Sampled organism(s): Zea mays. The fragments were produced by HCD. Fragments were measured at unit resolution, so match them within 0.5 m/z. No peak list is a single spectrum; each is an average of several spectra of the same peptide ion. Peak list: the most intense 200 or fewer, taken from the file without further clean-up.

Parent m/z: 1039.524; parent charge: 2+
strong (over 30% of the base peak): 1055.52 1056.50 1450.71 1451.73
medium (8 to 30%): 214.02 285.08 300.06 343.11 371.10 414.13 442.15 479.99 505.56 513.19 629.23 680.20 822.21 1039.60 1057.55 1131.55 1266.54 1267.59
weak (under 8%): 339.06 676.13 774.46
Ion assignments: {"214.02": "b3", "285.08": "b4", "414.13": "b5", "513.19": "b6", "774.46": "y16-H2O^2", "1055.52": "y11", "1056.50": "y11 isotope", "1266.54": "y13", "1450.71": "y15"}
ID: AAAAEVDPSPNPPPTTASGLSK
Certainty: probable
Modifications: none; Chemical formula: C89H144N24O33; Bonds covered: 7 of 21; Residues whose order the peaks leave open: P8-S9, P10-N11, P12-K22